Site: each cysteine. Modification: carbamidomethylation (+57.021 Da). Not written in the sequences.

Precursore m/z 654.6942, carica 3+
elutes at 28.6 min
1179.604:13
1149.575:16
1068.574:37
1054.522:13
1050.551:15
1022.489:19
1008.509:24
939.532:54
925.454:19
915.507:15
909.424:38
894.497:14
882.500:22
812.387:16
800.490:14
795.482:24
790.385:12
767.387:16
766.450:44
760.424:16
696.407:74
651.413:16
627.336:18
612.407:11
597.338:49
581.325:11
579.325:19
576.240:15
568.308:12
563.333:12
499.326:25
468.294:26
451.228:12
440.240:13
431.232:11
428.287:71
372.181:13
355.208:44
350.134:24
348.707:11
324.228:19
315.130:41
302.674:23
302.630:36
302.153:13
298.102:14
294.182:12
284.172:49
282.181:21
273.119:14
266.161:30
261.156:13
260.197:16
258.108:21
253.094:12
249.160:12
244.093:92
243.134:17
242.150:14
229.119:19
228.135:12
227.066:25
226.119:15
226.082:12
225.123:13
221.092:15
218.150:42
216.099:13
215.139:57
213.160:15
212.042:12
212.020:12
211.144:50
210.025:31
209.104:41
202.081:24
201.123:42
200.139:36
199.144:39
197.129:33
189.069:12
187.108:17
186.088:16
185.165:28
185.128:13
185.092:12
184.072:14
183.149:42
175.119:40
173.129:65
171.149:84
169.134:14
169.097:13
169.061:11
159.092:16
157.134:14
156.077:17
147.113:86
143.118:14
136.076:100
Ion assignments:
mz,ion
147.113,y1 +K
284.172,y2 +H
355.208,y3 +A
468.294,y4 +I
597.338,y5 +E
696.407,y6 +V
348.707,y6(2+)
795.482,y7 +V
882.500,y8 +S
939.532,y9 +G
1068.574,y10 +E
760.424,y14(2+)
244.093,b2 +DQ
315.130,b3 +A
766.450,b7
894.497,b8 +Q
266.161,y2-H2O
579.325,y5-H2O
1050.551,y10-H2O
1179.604,y11-NH3
915.507,y17-NH3(2+)
226.082,b2-H2O
227.066,b2-NH3
298.102,b3-NH3
1149.575,b11-H2O
216.099,a2
324.228,internal PLL
451.228,internal EIAH
First choice: DQAKPLLQEGSVVEIAHK
P(correct): 99%
Error: +1.3 ppm
Matched intensity: 34%
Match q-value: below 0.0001
Protein's organism: Echinococcus multilocularis
Observed mass: 1961.061 Da
Order not fixed by the main ion series: D1-Q2, P5-L7

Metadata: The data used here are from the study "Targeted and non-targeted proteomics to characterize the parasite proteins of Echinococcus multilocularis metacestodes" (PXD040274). Sample origin: Echinococcus multilocularis. The sample: material: metacestode vesicle tissue; method: nanoLC C18, Q Exactive, data-dependent label-free. The protease here was trypsin. For these spectra the fragmentation method was HCD.